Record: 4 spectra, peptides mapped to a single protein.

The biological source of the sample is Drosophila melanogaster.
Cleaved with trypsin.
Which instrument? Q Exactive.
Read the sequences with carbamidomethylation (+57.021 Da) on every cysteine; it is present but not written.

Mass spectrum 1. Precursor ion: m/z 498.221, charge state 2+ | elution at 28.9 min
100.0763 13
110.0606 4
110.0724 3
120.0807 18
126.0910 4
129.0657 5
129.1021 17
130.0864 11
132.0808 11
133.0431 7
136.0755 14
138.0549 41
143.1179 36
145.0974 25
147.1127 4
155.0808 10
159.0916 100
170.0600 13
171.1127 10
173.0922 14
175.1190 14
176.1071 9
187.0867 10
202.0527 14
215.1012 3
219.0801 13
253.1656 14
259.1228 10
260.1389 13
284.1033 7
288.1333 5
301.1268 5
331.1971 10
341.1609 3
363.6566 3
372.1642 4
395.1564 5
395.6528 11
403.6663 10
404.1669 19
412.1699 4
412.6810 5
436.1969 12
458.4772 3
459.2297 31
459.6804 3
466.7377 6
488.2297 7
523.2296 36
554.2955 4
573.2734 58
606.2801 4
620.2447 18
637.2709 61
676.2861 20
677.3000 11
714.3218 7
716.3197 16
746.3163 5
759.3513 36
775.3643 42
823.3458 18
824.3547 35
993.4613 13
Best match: ATWNSNM(+15.99)R
Probability: 99%
Fragment matches: 159.0916 imm. W, 637.2709 y5, 573.2734 y5-CH4SO, 759.3513 y6-CH4SO, 523.2296 y4, 459.2297 y4-CH4SO, 145.0974 a2, 620.2447 y5-NH3, 823.3458 y6, 173.0922 b2, 175.1190 y1, 436.1969 y3, 403.6663 y6-NH3^2, 155.0808 b2-H2O, 341.1609 b3-H2O

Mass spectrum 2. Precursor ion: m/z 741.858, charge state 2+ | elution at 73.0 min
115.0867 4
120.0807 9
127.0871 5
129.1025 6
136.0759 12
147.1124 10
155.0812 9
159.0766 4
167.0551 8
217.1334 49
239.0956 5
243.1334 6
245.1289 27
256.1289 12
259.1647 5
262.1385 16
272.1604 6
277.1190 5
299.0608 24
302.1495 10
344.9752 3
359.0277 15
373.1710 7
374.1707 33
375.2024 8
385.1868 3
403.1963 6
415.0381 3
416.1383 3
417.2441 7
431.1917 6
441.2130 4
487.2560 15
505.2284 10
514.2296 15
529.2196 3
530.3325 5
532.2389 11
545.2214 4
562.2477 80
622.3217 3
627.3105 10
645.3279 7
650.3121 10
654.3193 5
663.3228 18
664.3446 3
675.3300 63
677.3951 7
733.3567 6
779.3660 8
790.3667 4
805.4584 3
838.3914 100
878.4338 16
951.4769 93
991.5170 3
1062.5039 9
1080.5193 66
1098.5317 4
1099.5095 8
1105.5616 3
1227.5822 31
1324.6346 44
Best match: TGPFELYIGNEDK
Probability: 99%
Fragment matches: 838.3914 y7, 951.4769 y8, 562.2477 y5, 1080.5193 y9, 675.3300 y6, 217.1334 internal PF-CO, 1324.6346 y11, 374.1707 internal PFE, 1227.5822 y10, 245.1289 internal PF, 262.1385 y2, 487.2560 internal PFEL, 514.2296 b5-H2O, 256.1289 b3, 136.0759 imm. Y, 532.2389 b5, 147.1124 y1, 627.3105 b6-H2O, 505.2284 y4, 302.1495 internal GPF, 120.0807 imm. F, 155.0812 internal GP, 1062.5039 y9-H2O, 375.2024 a4, 645.3279 b6, 373.1710 y3-H2O, 129.1025 y1-H2O, 431.1917 internal GPFE, 403.1963 b4, 243.1334 internal EL, 654.3193 y11-NH3^2, 127.0871 internal GP-CO, 277.1190 internal FE, 159.0766 b2, 545.2214 y5-NH3, 790.3667 b7-H2O, 385.1868 b4-H2O, 416.1383 internal GNED

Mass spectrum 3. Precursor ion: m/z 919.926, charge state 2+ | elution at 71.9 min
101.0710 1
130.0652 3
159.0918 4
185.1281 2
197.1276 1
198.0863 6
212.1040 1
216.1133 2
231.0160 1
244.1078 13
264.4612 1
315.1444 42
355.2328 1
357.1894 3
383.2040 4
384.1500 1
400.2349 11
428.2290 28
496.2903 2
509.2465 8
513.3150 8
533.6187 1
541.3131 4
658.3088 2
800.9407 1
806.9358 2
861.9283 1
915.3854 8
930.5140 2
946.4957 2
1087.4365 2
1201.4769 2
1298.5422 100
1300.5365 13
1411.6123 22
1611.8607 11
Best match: GWAILPNGDQYDGNYR
Probability: 99%
Fragment matches: 1298.5422 y11, 315.1444 b3, 428.2290 b4, 1411.6123 y12, 244.1078 b2, 400.2349 a4, 915.3854 y7, 509.2465 y4, 513.3150 a5, 159.0918 imm. W, 541.3131 b5, 216.1133 a2, 1201.4769 y10, 185.1281 internal AI, 1087.4365 y9, 101.0710 imm. Q, 384.1500 internal PNGD, 212.1040 internal PN

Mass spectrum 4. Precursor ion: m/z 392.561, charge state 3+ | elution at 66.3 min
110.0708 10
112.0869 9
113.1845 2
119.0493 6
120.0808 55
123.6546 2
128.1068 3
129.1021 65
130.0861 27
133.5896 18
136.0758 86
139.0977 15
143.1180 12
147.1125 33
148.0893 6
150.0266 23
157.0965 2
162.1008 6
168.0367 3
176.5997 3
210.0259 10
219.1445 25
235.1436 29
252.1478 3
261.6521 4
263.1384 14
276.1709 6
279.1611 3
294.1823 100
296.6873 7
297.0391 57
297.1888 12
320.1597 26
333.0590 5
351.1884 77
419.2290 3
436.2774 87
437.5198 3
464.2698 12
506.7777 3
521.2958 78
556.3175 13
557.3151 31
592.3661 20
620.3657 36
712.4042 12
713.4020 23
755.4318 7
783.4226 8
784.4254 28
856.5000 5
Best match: RHGIGVYVFK
Probability: 99%
Fragment matches: 294.1823 y2, 436.2774 a4, 136.0758 imm. Y, 521.2958 b5, 351.1884 b3, 129.1021 y1-H2O, 120.0808 imm. F, 620.3657 b6, 147.1125 y1, 235.1436 internal VY-CO, 130.0861 y1-NH3, 320.1597 internal GVY, 592.3661 a6, 263.1384 internal VY, 556.3175 y4, 712.4042 y6, 464.2698 b4, 110.0708 imm. H, 112.0869 imm. R-NH3, 783.4226 b7, 755.4318 a7, 276.1709 y2-H2O, 419.2290 internal GVYV, 506.7777 b9-NH3^2, 252.1478 b5-H2O^2, 157.0965 internal GV

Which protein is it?
AT19426p (Rsph1, Q9VK29).

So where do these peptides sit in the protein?
GWAILPNGDQYDGNYR (41-56), RHGIGVYVFK (60-69), ATWNSNMR (152-159), TGPFELYIGNEDK (160-172).

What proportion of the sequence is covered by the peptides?
14% of the sequence (47 out of 344 residues).